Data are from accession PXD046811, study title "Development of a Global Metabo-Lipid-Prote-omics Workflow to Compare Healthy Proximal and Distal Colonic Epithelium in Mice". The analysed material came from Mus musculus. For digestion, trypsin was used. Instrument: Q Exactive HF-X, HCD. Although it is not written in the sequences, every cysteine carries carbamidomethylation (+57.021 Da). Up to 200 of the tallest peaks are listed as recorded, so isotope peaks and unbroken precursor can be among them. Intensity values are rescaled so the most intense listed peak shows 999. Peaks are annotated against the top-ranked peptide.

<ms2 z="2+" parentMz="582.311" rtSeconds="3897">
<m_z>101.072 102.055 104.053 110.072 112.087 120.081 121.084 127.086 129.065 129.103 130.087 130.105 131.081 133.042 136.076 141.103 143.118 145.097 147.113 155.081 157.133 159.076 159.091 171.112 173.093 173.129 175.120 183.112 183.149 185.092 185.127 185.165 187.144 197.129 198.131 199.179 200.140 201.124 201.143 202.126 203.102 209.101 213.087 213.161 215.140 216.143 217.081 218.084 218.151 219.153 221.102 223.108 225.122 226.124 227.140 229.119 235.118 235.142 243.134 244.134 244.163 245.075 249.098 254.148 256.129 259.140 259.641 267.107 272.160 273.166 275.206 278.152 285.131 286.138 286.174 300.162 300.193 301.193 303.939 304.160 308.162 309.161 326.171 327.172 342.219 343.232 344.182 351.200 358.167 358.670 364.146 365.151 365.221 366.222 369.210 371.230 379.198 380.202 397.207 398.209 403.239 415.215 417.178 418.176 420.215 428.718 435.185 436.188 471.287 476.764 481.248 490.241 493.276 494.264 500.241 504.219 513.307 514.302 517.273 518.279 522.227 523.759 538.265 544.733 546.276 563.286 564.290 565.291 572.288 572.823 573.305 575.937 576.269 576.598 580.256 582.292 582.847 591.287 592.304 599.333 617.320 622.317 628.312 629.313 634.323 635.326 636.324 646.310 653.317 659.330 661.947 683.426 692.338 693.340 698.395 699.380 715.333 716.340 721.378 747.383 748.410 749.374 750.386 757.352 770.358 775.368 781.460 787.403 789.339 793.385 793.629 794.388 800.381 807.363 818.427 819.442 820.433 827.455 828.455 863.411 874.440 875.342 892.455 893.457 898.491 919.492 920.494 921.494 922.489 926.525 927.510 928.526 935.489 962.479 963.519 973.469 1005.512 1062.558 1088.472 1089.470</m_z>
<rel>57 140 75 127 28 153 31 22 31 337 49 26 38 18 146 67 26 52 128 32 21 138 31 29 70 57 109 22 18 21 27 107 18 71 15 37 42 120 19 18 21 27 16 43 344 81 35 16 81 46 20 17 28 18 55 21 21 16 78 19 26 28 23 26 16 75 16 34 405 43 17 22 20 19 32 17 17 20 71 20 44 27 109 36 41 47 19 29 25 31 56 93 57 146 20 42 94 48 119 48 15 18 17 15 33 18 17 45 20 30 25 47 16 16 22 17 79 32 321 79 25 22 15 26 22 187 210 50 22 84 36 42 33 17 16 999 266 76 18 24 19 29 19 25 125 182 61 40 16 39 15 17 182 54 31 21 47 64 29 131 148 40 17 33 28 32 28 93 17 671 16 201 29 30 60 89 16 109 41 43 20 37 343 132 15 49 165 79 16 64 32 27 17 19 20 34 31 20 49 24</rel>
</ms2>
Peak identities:
175.120	y1 +R
304.160	y2 +E
490.241	y3 +W
591.287	y4 +T
692.338	y5 +T
793.385	y6 +T
892.455	y7 +V
1062.558	y9 +GL
159.076	b2 +TG
272.160	b3 +L
371.230	b4 +V
775.368	y6-H2O
874.440	y7-H2O
494.264	y8-H2O(2+)
254.148	b3-H2O
131.081	a2
244.163	a3
343.232	a4
573.305	parent-H2O(2+)
417.178	internal TWE
102.055	immonium E
112.087	immonium R-NH3
159.091	immonium W
273.166	b3+i
693.340	y5+i
794.388	y6+i
893.457	y7+i
Rank 1: TGLVTTTWER, good, 90%
Modifications: none; Formula: C51H82N14O17; Bonds covered: 9 of 9; Protein: DCC-interacting protein 13-beta (Appl2, Q8K3G9); Protein's organism: Mus musculus; Neutral mass: 1162.607 Da
Another precursor seems to contribute: EITALAPSTMK, 2+, precursor 581.31. Ions: y1 147.113, b2 243.134, y2 278.152, b3 344.182, y5 563.286, y6 634.323, y9 919.492